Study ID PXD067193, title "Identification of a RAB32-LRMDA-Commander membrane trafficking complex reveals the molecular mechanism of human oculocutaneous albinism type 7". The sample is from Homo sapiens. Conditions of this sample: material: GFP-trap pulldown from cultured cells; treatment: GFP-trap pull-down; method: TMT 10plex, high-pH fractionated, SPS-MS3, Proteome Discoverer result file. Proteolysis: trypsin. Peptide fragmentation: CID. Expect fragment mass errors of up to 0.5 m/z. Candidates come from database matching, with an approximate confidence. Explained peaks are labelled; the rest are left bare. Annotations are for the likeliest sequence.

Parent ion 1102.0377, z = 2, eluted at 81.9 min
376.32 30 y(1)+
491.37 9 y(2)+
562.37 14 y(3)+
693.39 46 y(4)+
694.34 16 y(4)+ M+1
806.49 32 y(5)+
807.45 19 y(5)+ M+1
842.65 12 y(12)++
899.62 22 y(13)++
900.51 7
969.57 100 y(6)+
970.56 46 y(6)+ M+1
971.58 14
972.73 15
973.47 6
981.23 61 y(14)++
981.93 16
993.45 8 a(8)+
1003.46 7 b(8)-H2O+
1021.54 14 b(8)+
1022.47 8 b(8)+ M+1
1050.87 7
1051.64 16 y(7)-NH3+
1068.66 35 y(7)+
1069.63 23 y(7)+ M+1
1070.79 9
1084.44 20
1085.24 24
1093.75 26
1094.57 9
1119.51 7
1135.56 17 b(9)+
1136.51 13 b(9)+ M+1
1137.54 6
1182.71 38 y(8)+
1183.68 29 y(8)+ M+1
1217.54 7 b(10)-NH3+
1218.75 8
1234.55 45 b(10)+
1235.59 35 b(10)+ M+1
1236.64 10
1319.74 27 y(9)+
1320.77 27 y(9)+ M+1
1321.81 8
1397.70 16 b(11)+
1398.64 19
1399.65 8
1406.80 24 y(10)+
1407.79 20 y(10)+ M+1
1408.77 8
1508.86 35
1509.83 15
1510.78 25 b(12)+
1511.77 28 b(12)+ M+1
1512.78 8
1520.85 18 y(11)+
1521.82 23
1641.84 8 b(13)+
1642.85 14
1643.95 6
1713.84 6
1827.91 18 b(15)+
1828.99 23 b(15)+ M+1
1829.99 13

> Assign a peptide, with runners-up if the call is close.
LEYNYNSHNVYIMADK(+229.16) [0.99]

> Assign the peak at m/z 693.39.
m/z 693.39 is due to y(4)+, that is, the last 4 residues (MADK), charge 1+.

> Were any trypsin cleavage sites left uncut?
Missed cleavages: none.

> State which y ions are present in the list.
y1, y2, y3, y4, y5, y6, y7, y8, y9, y10, y11, y12, y13 and y14.